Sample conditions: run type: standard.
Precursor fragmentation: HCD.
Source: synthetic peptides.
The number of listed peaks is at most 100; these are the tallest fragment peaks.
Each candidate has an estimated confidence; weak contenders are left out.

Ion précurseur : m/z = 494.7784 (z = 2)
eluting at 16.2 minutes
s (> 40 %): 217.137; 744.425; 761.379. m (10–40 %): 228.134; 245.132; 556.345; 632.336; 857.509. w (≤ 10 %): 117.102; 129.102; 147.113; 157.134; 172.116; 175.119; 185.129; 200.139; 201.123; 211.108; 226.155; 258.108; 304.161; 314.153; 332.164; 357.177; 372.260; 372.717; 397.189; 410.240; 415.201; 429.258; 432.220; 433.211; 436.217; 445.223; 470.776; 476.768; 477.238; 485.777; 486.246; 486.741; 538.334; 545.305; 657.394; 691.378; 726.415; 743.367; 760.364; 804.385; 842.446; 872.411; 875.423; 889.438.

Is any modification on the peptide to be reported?
No, there is none to report.

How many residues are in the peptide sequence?
Its length is 9 residues.

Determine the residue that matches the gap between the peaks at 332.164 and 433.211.
Gap 101.047: threonine (T), residue mass 101.048.

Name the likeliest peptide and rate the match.
MISTPSPKK
Est. probability: 0.99

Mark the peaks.
y1-H2O: 129.102
y1: 147.113
internal-IS: 201.123
a2: 217.137
internal-PK: 226.155
b2: 245.132
b3-H2O: 314.153
b3: 332.164
y3: 372.260
y7^2: 372.717
internal-PSPK: 410.240
b4-H2O: 415.201
y8^2: 429.258
b4: 433.211
prec-H2O^2: 485.777
y5-H2O: 538.334
y5: 556.345
y6: 657.394
y7-H2O: 726.415
y7: 744.425
b8: 842.446
y8: 857.509